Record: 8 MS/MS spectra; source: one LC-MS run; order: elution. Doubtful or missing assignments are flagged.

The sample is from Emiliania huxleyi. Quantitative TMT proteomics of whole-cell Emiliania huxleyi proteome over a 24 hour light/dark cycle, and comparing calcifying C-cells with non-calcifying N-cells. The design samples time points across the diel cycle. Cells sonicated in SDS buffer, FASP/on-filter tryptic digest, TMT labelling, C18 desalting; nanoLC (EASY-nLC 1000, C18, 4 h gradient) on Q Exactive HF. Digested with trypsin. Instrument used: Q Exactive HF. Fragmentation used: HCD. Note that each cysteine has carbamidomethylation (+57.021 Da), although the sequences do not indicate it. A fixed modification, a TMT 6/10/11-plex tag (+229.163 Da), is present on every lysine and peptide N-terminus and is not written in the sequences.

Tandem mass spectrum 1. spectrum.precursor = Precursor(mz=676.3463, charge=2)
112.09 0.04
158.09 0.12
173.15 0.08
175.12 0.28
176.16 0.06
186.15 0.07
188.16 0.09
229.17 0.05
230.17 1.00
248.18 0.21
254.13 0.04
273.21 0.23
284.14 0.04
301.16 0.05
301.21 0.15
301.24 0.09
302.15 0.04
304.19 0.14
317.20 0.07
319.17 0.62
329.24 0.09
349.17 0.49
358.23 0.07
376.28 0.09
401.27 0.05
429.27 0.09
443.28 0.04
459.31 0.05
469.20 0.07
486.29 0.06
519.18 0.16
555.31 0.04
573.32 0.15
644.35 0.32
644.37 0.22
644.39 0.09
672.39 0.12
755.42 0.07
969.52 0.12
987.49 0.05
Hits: {"AGAGSVM(ox)VDGSR": "probable"}
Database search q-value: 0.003
Annotation:
112.09 0.04 "R-NH3 immonium"
158.09 0.12 "y1-NH3"
173.15 0.08 "none"
175.12 0.28 "y1"
176.16 0.06 "none"
186.15 0.07 "none"
188.16 0.09 "none"
229.17 0.05 "none"
230.17 1.00 "intact tag"
248.18 0.21 "none"
254.13 0.04 "none"
273.21 0.23 "a1"
284.14 0.04 "none"
301.16 0.05 "y3-H2O"
301.21 0.15 "b1"
301.24 0.09 "none"
302.15 0.04 "y3-NH3"
304.19 0.14 "none"
317.20 0.07 "none"
319.17 0.62 "y3"
329.24 0.09 "none"
349.17 0.49 "none"
358.23 0.07 "b2"
376.28 0.09 "none"
401.27 0.05 "a3"
429.27 0.09 "b3"
443.28 0.04 "none"
459.31 0.05 "none"
469.20 0.07 "none"
486.29 0.06 "b4"
519.18 0.16 "none"
555.31 0.04 "b5-H2O"
573.32 0.15 "b5"
644.35 0.32 "p-CH4SO^2"
644.37 0.22 "none"
644.39 0.09 "a6"
672.39 0.12 "b6"
755.42 0.07 "b7-CH4SO"
969.52 0.12 "b9-CH4SO"
987.49 0.05 "y11-CH4SO"

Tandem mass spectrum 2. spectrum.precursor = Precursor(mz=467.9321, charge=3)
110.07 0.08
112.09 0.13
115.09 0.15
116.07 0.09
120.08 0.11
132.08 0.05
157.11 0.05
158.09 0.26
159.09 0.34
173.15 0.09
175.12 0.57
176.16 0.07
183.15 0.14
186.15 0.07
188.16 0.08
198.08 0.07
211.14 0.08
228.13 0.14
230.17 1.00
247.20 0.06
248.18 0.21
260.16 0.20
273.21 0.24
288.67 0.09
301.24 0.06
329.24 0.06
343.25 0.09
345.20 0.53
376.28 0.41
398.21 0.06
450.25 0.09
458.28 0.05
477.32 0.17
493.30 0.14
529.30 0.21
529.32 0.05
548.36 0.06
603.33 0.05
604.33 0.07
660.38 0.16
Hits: {"DPSGRPLFGAR": "likely"}
Annotation:
110.07 0.08 "none"
112.09 0.13 "R-NH3 immonium"
115.09 0.15 "none"
116.07 0.09 "none"
120.08 0.11 "F immonium"
132.08 0.05 "none"
157.11 0.05 "y1-H2O"
158.09 0.26 "y1-NH3"
159.09 0.34 "none"
173.15 0.09 "none"
175.12 0.57 "y1"
176.16 0.07 "none"
183.15 0.14 "none"
186.15 0.07 "none"
188.16 0.08 "none"
198.08 0.07 "none"
211.14 0.08 "none"
228.13 0.14 "none"
230.17 1.00 "intact tag"
247.20 0.06 "none"
248.18 0.21 "none"
260.16 0.20 "none"
273.21 0.24 "none"
288.67 0.09 "none"
301.24 0.06 "none"
329.24 0.06 "none"
343.25 0.09 "none"
345.20 0.53 "b1"
376.28 0.41 "none"
398.21 0.06 "int PSGR"
450.25 0.09 "y4"
458.28 0.05 "none"
477.32 0.17 "none"
493.30 0.14 "none"
529.30 0.21 "y10^2"
529.32 0.05 "none"
548.36 0.06 "none"
603.33 0.05 "none"
604.33 0.07 "none"
660.38 0.16 "y6"

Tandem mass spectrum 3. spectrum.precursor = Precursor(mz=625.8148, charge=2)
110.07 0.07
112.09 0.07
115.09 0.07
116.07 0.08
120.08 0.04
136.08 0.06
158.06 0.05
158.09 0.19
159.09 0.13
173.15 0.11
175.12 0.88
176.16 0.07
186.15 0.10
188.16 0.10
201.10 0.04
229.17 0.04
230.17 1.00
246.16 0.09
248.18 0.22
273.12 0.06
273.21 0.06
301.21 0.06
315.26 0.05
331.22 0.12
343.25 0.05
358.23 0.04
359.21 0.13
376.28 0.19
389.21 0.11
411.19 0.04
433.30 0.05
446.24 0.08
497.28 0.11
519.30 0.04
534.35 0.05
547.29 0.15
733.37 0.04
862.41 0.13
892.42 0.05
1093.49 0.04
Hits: {"ESTWEVDR": "probable"}
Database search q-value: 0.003
Annotation:
110.07 0.07 "none"
112.09 0.07 "R-NH3 immonium"
115.09 0.07 "none"
116.07 0.08 "none"
120.08 0.04 "none"
136.08 0.06 "none"
158.06 0.05 "none"
158.09 0.19 "y1-NH3"
159.09 0.13 "W immonium"
173.15 0.11 "none"
175.12 0.88 "y1"
176.16 0.07 "none"
186.15 0.10 "none"
188.16 0.10 "none"
201.10 0.04 "none"
229.17 0.04 "none"
230.17 1.00 "intact tag"
246.16 0.09 "none"
248.18 0.22 "none"
273.12 0.06 "y2-NH3"
273.21 0.06 "none"
301.21 0.06 "none"
315.26 0.05 "none"
331.22 0.12 "a1"
343.25 0.05 "none"
358.23 0.04 "none"
359.21 0.13 "b1"
376.28 0.19 "none"
389.21 0.11 "y3"
411.19 0.04 "none"
433.30 0.05 "none"
446.24 0.08 "b2"
497.28 0.11 "none"
519.30 0.04 "a3"
534.35 0.05 "none"
547.29 0.15 "b3"
733.37 0.04 "b4"
862.41 0.13 "b5"
892.42 0.05 "y7"
1093.49 0.04 "none"

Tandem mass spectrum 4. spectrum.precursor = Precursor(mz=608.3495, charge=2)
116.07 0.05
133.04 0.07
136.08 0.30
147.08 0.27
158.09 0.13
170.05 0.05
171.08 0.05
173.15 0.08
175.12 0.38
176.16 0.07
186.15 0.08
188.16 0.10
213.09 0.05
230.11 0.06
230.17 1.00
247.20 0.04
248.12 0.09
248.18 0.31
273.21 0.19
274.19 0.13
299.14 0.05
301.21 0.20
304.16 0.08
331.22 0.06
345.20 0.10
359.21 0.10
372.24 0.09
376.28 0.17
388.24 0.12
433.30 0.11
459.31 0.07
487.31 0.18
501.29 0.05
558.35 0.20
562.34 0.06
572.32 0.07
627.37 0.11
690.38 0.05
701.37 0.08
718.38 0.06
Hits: {"EAAAELQVR": "probable"}
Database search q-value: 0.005
Annotation:
116.07 0.05 "none"
133.04 0.07 "none"
136.08 0.30 "none"
147.08 0.27 "none"
158.09 0.13 "y1-NH3"
170.05 0.05 "none"
171.08 0.05 "none"
173.15 0.08 "none"
175.12 0.38 "y1"
176.16 0.07 "none"
186.15 0.08 "none"
188.16 0.10 "none"
213.09 0.05 "none"
230.11 0.06 "none"
230.17 1.00 "intact tag"
247.20 0.04 "none"
248.12 0.09 "none"
248.18 0.31 "none"
273.21 0.19 "none"
274.19 0.13 "y2"
299.14 0.05 "none"
301.21 0.20 "none"
304.16 0.08 "none"
331.22 0.06 "a1"
345.20 0.10 "none"
359.21 0.10 "b1"
372.24 0.09 "none"
376.28 0.17 "none"
388.24 0.12 "none"
433.30 0.11 "none"
459.31 0.07 "none"
487.31 0.18 "none"
501.29 0.05 "b3"
558.35 0.20 "none"
562.34 0.06 "none"
572.32 0.07 "b4"
627.37 0.11 "none"
690.38 0.05 "none"
701.37 0.08 "b5"
718.38 0.06 "none"

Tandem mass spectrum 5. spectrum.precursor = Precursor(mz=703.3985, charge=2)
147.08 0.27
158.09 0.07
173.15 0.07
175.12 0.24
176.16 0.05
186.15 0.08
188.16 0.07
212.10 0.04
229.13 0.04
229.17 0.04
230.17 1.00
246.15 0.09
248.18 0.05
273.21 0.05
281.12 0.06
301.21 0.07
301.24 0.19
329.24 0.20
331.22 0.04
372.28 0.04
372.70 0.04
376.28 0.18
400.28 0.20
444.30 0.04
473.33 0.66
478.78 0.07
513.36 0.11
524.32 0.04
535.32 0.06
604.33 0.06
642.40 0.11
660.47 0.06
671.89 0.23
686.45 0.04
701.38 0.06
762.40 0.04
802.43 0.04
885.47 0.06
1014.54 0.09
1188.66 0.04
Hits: not identified

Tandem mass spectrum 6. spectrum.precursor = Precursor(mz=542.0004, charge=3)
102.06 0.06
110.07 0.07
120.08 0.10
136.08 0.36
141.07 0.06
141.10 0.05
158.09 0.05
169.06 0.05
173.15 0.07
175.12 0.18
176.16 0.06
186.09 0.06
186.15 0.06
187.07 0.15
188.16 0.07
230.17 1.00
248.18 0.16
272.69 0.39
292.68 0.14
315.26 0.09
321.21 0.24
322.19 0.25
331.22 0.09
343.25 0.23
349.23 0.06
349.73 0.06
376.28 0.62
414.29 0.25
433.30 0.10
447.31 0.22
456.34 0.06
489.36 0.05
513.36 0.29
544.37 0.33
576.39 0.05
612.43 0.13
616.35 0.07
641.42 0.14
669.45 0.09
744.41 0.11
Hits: {"LAVVGEGQPPAK": "confident"}
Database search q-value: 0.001
Annotation:
102.06 0.06 "E immonium"
110.07 0.07 "none"
120.08 0.10 "none"
136.08 0.36 "none"
141.07 0.06 "none"
141.10 0.05 "none"
158.09 0.05 "int GQ-CO"
169.06 0.05 "int GE-H2O"
173.15 0.07 "none"
175.12 0.18 "none"
176.16 0.06 "none"
186.09 0.06 "int GQ"
186.15 0.06 "none"
187.07 0.15 "int GE"
188.16 0.07 "none"
230.17 1.00 "intact tag"
248.18 0.16 "none"
272.69 0.39 "y3^2"
292.68 0.14 "none"
315.26 0.09 "a1"
321.21 0.24 "y4^2"
322.19 0.25 "none"
331.22 0.09 "none"
343.25 0.23 "b1"
349.23 0.06 "none"
349.73 0.06 "none"
376.28 0.62 "y1"
414.29 0.25 "b2"
433.30 0.10 "none"
447.31 0.22 "y2"
456.34 0.06 "none"
489.36 0.05 "none"
513.36 0.29 "b3"
544.37 0.33 "y3"
576.39 0.05 "none"
612.43 0.13 "b4"
616.35 0.07 "none"
641.42 0.14 "y4"
669.45 0.09 "b5"
744.41 0.11 "none"

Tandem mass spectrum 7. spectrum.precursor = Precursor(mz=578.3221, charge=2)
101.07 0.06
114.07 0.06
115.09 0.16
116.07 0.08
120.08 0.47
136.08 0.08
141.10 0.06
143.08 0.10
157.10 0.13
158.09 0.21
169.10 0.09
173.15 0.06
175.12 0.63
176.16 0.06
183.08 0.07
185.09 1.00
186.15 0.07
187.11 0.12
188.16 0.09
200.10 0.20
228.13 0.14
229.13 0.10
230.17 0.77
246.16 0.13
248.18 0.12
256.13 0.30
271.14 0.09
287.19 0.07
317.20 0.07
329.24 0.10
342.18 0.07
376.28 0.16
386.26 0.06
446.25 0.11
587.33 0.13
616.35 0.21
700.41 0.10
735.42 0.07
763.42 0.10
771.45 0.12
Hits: {"SELGFFAR": "probable"}
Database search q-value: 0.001
Annotation:
101.07 0.06 "none"
114.07 0.06 "none"
115.09 0.16 "none"
116.07 0.08 "none"
120.08 0.47 "F immonium"
136.08 0.08 "none"
141.10 0.06 "none"
143.08 0.10 "none"
157.10 0.13 "none"
158.09 0.21 "y1-NH3"
169.10 0.09 "none"
173.15 0.06 "none"
175.12 0.63 "y1"
176.16 0.06 "none"
183.08 0.07 "none"
185.09 1.00 "none"
186.15 0.07 "none"
187.11 0.12 "none"
188.16 0.09 "none"
200.10 0.20 "none"
228.13 0.14 "none"
229.13 0.10 "y2-NH3"
230.17 0.77 "intact tag"
246.16 0.13 "y2"
248.18 0.12 "none"
256.13 0.30 "none"
271.14 0.09 "none"
287.19 0.07 "none"
317.20 0.07 "b1"
329.24 0.10 "none"
342.18 0.07 "none"
376.28 0.16 "none"
386.26 0.06 "none"
446.25 0.11 "b2"
587.33 0.13 "none"
616.35 0.21 "b4"
700.41 0.10 "none"
735.42 0.07 "a5"
763.42 0.10 "b5"
771.45 0.12 "none"

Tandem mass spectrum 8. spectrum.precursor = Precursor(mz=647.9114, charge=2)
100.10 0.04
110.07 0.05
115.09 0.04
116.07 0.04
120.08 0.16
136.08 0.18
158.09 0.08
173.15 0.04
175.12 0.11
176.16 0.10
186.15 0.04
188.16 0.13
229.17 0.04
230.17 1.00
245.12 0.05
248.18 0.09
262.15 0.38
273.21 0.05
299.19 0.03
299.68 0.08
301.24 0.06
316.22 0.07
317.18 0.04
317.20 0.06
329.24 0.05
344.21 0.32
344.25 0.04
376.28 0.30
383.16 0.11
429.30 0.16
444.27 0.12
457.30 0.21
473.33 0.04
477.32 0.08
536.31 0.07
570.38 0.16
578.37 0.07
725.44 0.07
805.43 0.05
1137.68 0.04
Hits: {"NLLFTTK": "probable"}
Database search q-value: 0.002
Annotation:
100.10 0.04 "none"
110.07 0.05 "none"
115.09 0.04 "none"
116.07 0.04 "none"
120.08 0.16 "F immonium"
136.08 0.18 "none"
158.09 0.08 "none"
173.15 0.04 "none"
175.12 0.11 "none"
176.16 0.10 "none"
186.15 0.04 "none"
188.16 0.13 "none"
229.17 0.04 "none"
230.17 1.00 "intact tag"
245.12 0.05 "none"
248.18 0.09 "none"
262.15 0.38 "none"
273.21 0.05 "none"
299.19 0.03 "none"
299.68 0.08 "none"
301.24 0.06 "none"
316.22 0.07 "a1"
317.18 0.04 "none"
317.20 0.06 "none"
329.24 0.05 "none"
344.21 0.32 "b1"
344.25 0.04 "none"
376.28 0.30 "y1"
383.16 0.11 "none"
429.30 0.16 "a2"
444.27 0.12 "none"
457.30 0.21 "b2"
473.33 0.04 "none"
477.32 0.08 "y2"
536.31 0.07 "none"
570.38 0.16 "b3"
578.37 0.07 "y3"
725.44 0.07 "y4"
805.43 0.05 "none"
1137.68 0.04 "none"